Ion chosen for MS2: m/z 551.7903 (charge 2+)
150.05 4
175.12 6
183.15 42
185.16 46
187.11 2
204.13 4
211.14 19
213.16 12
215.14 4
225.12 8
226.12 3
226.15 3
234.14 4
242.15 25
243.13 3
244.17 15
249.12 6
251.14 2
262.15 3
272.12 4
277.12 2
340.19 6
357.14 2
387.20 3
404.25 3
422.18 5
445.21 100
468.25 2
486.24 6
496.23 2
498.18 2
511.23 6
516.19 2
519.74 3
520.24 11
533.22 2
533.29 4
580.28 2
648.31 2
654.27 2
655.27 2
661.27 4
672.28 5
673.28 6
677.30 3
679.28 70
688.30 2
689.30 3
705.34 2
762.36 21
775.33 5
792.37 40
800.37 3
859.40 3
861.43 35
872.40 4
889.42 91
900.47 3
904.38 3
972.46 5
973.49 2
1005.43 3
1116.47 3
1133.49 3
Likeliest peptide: IQVGGDESLGK, 0.98
Modified residues: none
Calculated mass: 1101.5666 Da
Mass error: -0.5 ppm
Explained intensity: 16%
Backbone bonds with an ion: 6 of 10
Protein match: CRISPR type III-associated protein domain-containing protein (aq_381, O66702)
Neutral mass: 1101.566 Da
Peak identities: {"y2-NH3": 187.11, "y2": 204.13, "b2-NH3": 225.12, "b2": 242.15, "y4": 404.25, "y10-H2O^2": 486.24, "y5": 533.29, "y7": 705.34, "y8": 762.36, "y9": 861.43, "y10-NH3": 972.46}
Looks chimeric with: VIPLEQC[Carbamidomethyl]SR (2+, m/z 551.29): y1 175.12, b2 213.16, y2 262.15, y3 422.18, y5 679.28, y6 792.37, y7 889.42

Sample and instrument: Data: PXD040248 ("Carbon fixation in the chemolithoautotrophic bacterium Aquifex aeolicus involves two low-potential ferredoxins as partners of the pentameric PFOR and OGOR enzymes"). Species of origin: Aquifex aeolicus. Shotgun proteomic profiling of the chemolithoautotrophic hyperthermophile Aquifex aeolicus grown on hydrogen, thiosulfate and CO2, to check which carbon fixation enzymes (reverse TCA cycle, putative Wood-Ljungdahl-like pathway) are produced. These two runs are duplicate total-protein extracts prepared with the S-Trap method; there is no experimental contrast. Protease: trypsin. These are HCD spectra acquired on Q Exactive.